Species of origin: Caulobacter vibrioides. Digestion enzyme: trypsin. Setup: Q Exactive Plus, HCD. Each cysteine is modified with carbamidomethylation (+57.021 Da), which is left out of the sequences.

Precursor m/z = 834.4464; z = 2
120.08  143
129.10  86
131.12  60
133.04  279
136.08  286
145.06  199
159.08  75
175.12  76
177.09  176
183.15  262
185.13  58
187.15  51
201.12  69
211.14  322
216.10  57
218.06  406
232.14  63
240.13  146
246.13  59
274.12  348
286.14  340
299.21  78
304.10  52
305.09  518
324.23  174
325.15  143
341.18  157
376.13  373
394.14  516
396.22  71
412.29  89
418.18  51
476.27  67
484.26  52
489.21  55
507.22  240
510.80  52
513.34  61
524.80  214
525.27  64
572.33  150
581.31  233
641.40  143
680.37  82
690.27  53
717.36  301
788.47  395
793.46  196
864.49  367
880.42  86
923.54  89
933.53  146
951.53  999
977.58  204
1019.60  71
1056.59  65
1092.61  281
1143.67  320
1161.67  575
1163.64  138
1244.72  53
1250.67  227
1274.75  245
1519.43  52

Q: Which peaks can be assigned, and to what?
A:
y2 +SA 177.09
y4 +CG 394.14
y5 +L 507.22
y7 +PI 717.36
y8 +Y 880.42
b3 +KAV 299.21
b4 +L 412.29
b5 +T 513.34
b7 +GA 641.40
b8 +F 788.47
b9 +Y 951.53
b9++ 476.27
b10++ +P 524.80
b11 +I 1161.67
b12 +L 1274.75
y2-H2O 159.08
y3-H2O 216.10
y4-H2O 376.13
y5-H2O 489.21
b11-H2O 1143.67
b11-H2O++ 572.33
a9 923.54
int GS 145.06
int PI-CO 183.15
int PI 211.14
int CG 218.06
int LC-CO 246.13
int LC 274.12
int CGS 305.09
int PIL 324.23
int LCGS 418.18
int PILC 484.26
imm(F) 120.08
imm(C(cam)) 133.04
imm(Y) 136.08

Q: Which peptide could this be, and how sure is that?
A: KAVLTGAFYPILCGSA
Posterior probability: 99%
Also possible: n/a

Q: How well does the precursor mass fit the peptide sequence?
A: The m/z calculates to 834.4449, so the error is +1.8 ppm.